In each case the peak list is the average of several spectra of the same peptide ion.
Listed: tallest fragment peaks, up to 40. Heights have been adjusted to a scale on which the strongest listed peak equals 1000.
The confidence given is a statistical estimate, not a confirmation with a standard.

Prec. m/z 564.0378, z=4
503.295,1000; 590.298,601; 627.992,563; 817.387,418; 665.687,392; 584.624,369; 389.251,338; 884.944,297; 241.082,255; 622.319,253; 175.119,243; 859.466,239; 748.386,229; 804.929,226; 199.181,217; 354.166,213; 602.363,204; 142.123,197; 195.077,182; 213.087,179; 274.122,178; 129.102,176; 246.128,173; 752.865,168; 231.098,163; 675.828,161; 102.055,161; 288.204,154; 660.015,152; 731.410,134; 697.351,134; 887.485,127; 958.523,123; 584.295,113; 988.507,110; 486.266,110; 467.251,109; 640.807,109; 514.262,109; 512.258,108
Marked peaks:
* 102.055 = a1
* 175.119 = y1
* 231.098 = a2
* 241.082 = b2-H2O
* 246.128 = internal-LC(cam)-CO
* 274.122 = internal-LC(cam)
* 288.204 = y2
* 354.166 = b3-H2O
* 389.251 = y3
* 467.251 = b4-H2O
* 486.266 = y4-NH3
* 503.295 = y4
* 590.298 = y14(3+)
* 602.363 = y5
* 627.992 = y15(3+)
* 665.687 = y16(3+)
* 675.828 = y11-NH3(2+)
* 731.410 = y6
* 748.386 = y12(2+)
* 752.865 = b12-H2O(2+)
* 804.929 = y13(2+)
* 817.387 = b13-H2O(2+)
* 859.466 = y7
* 884.944 = y14(2+)
* 988.507 = y8
Suggested sequence: EELLC(cam)LKQNHEQEVNTLR 99%
Modifications: carbamidomethylation on C5; Elemental formula: C94H157N29O33S; Intensity explained: 73%; Bond coverage: 13 of 17; Protein match: Keratin, type I cuticular Ha3-I (KRT33A, O76009); Protein's organism: Homo sapiens; Residues whose order the peaks leave open: K7-H10

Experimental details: The origin of the sample is Homo sapiens. Fragmentation was done with HCD.